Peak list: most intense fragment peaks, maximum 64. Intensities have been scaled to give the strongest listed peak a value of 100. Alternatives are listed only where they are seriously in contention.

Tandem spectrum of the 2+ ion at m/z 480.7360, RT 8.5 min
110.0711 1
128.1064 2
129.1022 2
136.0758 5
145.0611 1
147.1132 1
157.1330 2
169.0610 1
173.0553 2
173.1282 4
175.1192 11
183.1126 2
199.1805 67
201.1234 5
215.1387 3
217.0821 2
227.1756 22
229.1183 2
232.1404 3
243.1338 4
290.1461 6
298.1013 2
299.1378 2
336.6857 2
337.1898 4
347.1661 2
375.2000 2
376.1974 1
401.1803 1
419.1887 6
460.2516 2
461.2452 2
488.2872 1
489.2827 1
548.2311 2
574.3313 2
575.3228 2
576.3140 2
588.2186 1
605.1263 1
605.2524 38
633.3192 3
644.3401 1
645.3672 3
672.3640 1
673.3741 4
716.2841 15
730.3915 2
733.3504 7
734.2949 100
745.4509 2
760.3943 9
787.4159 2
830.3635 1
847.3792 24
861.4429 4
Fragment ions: {"y1": 175.1192, "y2": 290.1461, "y3": 419.1887, "y4": 548.2311, "y5": 605.2524, "y6": 734.2949, "y7": 847.3792, "b2": 227.1756, "y3-H2O": 401.1803, "y6-H2O": 716.2841, "a2": 199.1805, "internal LE-CO": 215.1387, "internal LE": 243.1338}
Call: LLEGEEDR
Conf.: 99%
Other candidates: none in contention
Elemental formula: C39H65N11O17
Explained intensity: 75%
Observed mass: 959.457 Da
Stretches of unproven order: none

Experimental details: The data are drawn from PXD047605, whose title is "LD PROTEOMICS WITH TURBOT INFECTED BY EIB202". This one is from Scophthalmus maximus. Proteins were cut into peptides with trypsin. The instrument in this experiment was Q Exactive HF; ions were fragmented by HCD.